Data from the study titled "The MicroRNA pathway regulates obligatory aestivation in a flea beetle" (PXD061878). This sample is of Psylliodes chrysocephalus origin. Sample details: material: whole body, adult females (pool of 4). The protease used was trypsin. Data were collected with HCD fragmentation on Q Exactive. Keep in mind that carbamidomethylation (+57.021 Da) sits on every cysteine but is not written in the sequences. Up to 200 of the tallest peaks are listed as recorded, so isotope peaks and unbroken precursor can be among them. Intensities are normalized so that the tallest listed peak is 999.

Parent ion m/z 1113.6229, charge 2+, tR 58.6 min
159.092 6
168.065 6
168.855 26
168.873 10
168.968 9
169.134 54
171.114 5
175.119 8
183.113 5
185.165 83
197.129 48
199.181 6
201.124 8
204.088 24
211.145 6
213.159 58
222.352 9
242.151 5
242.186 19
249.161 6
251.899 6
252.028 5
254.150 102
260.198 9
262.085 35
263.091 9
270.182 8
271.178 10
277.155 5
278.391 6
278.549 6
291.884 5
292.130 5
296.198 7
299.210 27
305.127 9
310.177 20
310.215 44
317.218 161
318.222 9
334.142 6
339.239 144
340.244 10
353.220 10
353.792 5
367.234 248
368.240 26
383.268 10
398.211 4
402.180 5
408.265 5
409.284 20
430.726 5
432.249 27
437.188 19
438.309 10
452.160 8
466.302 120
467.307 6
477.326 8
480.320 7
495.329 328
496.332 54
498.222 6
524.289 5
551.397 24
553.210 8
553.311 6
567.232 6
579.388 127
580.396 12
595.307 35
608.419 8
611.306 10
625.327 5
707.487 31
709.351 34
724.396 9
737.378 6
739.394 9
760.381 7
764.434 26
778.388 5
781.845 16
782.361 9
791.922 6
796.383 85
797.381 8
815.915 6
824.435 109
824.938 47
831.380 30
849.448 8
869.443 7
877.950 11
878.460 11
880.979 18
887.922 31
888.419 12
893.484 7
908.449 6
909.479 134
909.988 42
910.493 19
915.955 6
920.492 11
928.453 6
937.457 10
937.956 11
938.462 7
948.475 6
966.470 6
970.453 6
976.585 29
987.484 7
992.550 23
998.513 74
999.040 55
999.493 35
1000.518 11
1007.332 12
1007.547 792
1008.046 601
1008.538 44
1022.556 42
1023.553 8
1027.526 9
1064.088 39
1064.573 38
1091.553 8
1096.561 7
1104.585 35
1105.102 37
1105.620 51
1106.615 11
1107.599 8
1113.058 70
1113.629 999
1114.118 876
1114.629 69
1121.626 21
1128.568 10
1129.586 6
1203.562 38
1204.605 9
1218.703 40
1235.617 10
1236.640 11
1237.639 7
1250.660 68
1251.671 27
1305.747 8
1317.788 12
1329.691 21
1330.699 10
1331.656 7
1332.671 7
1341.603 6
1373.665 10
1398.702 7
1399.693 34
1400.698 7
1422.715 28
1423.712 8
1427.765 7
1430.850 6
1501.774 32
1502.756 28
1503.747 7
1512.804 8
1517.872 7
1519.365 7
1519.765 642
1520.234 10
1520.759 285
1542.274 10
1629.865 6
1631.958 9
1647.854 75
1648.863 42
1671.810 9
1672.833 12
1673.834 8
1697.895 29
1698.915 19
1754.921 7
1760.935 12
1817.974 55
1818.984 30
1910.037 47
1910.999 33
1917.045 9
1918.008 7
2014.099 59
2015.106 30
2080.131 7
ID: VIPVGLKPGDEVILSNYDGIK
Confidence in the match: confident, 99%
PTMs: none
Calculated mass: 2225.2307 Da
Precursor mass error: +0.2 ppm
Bond coverage: 19 of 20
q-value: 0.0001
Species: Psylliodes chrysocephalus
Precursor neutral mass: 2225.231 Da
Order not shown by the fragments: G9-D10
Interpreted peaks: internal PV-CO (169.134), internal GL (171.114), internal LS-H2O (183.113), a2 (185.165), internal PV (197.129), internal LS (201.124), internal IP (211.145), b2 (213.159), y2-H2O (242.186), internal PVG (254.150), y2 (260.198), internal VGL (270.182), y3-H2O (299.210), b3 (310.215), y3 (317.218), y3 isotope (318.222), internal LKP (339.239), internal LKP isotope (340.244), internal IPVG (367.234), internal IPVG isotope (368.240), b4 (409.284), y4 (432.249), a5 (438.309), b5 (466.302), b5 isotope (467.307), internal PVGLK (495.329), internal PVGLK isotope (496.332), internal PGDEV (498.222), b11 2+ (553.311), b6 (579.388), b6 isotope (580.396), y5 (595.307), internal PGDEVI (611.306), b7 (707.487), y6 (709.351), y14 2+ (760.381), y7-H2O (778.388), y7 (796.383), y7 isotope (797.381), y15-NH3 2+ (815.915), y15 2+ (824.435), y15 2+ isotope (824.938), y16 2+ (880.979), y8 (909.479), b10 (976.585), y19-NH3 2+ (999.040), y19 2+ (1007.547), y19 2+ isotope (1008.046), y9 (1022.556), y9 isotope (1023.553), y20 2+ (1064.088), y10-NH3 (1104.585), parent-NH3 2+ (1105.102), b11 (1105.620), b11 isotope (1106.615), parent 2+ (1113.629), y10 (1121.626), y11 (1250.660), y11 isotope (1251.671), b13 (1317.788), y13 (1422.715), y13 isotope (1423.712), b14 (1430.850), y14-H2O (1501.774), y14-NH3 (1502.756), y14-NH3 isotope (1503.747), b15 (1517.872), y14 (1519.765), y14 isotope (1520.759), y15-H2O (1629.865), b16 (1631.958), y15 (1647.854), y15 isotope (1648.863), y16 (1760.935), y17 (1817.974), y17 isotope (1818.984), b18 (1910.037), y18 (1917.045), y19 (2014.099), y19 isotope (2015.106), b20 (2080.131)